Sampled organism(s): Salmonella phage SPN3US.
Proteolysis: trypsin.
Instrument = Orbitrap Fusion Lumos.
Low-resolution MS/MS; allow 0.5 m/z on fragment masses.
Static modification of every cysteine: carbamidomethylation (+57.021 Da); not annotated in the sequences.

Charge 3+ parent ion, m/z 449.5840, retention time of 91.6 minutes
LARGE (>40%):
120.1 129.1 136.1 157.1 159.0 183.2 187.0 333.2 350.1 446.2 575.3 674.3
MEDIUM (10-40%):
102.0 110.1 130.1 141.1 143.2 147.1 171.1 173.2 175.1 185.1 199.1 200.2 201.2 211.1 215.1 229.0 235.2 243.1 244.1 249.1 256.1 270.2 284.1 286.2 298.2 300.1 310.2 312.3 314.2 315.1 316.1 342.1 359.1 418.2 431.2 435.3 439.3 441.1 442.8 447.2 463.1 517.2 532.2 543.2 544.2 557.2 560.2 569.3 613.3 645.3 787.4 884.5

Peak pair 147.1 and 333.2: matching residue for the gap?
Taking the difference yields 186.1, in agreement with tryptophan (W), residue mass 186.1.

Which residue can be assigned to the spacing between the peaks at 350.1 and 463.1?
A residue mass of 113.1, that of leucine or isoleucine (L/I), matches the observed gap of 113.0.

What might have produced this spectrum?
GEYLPLVELWK (prob. 99%)

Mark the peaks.
y1: 147.1
y2: 333.2
y3: 446.2
y4: 575.3
y5: 674.3
y6: 787.4
y7: 884.5
y7²⁺: 442.8
y10²⁺: 645.3
b2: 187.0
b3: 350.1
b4: 463.1
b5: 560.2
y1-H2O: 129.1
y2-NH3: 316.1
Y immonium: 136.1
W immonium: 159.0

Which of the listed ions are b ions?
b2, b3, b4 and b5.